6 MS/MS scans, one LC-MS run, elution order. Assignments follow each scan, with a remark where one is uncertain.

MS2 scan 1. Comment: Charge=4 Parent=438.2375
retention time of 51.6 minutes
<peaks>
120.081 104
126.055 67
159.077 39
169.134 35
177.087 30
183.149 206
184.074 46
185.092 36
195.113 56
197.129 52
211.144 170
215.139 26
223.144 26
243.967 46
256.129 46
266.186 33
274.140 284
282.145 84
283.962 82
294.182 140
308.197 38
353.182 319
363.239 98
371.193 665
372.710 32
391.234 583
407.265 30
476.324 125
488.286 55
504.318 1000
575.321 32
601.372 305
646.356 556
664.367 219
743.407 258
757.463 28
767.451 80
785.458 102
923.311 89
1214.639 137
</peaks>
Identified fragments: no assignments
Candidate: unidentified

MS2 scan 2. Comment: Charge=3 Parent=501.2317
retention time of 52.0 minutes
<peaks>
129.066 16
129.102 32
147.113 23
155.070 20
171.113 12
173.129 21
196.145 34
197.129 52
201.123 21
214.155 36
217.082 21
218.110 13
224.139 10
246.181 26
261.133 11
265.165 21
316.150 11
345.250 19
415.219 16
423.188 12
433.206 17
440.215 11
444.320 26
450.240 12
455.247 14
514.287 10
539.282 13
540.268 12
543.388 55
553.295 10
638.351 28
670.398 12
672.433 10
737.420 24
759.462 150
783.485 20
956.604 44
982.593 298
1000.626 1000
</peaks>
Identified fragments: no assignments
Candidate: not identified
A peptide near this m/z would explain some peaks: QISEVVVVK [z=2] - 147.113 = y(1)+, 246.181 = y(2)+, 345.250 = y(3)+, 444.320 = y(4)+, 543.388 = y(5)+, 672.433 = y(6)+, 759.462 = y(7)+

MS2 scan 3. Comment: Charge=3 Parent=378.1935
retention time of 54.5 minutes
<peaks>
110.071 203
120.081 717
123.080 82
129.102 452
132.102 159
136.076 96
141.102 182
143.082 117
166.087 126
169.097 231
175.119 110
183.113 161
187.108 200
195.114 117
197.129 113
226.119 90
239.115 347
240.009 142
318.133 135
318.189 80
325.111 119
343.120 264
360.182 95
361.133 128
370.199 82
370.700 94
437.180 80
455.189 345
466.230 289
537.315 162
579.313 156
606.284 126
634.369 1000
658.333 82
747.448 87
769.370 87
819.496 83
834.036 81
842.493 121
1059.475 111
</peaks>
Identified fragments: 110.071 = Imm-H, 120.081 = Imm-F, 166.087 = y(1)+, 239.115 = b(2)+, 437.180 = b(4)-H2O+, 455.189 = b(4)+, 466.230 = y(4)+, 579.313 = y(5)+
Candidate: THTDVLKDGF, very high, 98%

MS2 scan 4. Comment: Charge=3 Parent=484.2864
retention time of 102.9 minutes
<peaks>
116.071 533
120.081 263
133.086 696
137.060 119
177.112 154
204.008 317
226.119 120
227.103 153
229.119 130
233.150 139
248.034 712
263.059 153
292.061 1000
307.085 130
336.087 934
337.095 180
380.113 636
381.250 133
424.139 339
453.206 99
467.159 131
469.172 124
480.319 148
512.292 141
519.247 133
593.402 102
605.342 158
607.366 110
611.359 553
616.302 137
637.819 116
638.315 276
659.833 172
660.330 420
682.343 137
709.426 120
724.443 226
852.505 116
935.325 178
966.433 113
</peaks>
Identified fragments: no assignments
Candidate: no confident match

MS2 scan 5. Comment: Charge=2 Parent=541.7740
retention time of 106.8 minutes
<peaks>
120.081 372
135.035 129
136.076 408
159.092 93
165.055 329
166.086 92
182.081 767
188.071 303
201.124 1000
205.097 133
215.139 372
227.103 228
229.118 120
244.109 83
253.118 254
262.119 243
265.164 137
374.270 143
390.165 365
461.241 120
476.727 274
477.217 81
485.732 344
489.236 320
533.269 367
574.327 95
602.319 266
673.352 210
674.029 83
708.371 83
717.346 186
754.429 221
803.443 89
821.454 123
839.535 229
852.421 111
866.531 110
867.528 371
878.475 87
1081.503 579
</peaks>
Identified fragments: no assignments
Candidate: no reliable match

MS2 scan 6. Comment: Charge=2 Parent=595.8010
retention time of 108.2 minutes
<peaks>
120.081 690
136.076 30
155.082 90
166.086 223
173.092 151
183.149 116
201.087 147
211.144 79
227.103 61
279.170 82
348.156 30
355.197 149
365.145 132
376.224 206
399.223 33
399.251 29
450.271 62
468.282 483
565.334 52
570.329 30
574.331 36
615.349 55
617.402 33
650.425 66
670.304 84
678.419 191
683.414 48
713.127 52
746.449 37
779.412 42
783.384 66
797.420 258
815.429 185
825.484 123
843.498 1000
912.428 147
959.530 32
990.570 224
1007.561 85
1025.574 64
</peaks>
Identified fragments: 120.081 = Imm-F, 166.086 = y(1)+, 279.170 = y(2)+, 670.304 = b(6)+, 783.384 = b(7)+, 912.428 = b(8)+
Candidate: TQVDPEIELF, moderate, 80% / another sequence or form, very low, 20%
Likely interfering peptide: EAFPEKIPLF [z=2] - 201.087 = b(2)+, 348.156 = b(3)+, 376.224 = y(3)+, 617.402 = y(5)+, 746.449 = y(6)+, 815.429 = b(7)+, 843.498 = y(7)+, 990.570 = y(8)+

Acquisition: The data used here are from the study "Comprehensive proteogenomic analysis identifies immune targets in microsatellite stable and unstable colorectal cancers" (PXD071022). Material from Homo sapiens was analysed. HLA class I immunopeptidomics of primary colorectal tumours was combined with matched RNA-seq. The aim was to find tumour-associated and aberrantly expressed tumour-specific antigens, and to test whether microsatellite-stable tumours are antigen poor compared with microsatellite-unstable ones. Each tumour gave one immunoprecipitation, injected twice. Recorded for this sample: material: primary tumor tissue (colon); clinical group: colorectal adenocarcinoma; extract: HLA class I peptides (W6/32 immunoprecipitation). Keep in mind that nobody digested this sample with a protease before measuring it. Instrument: Orbitrap Ascend.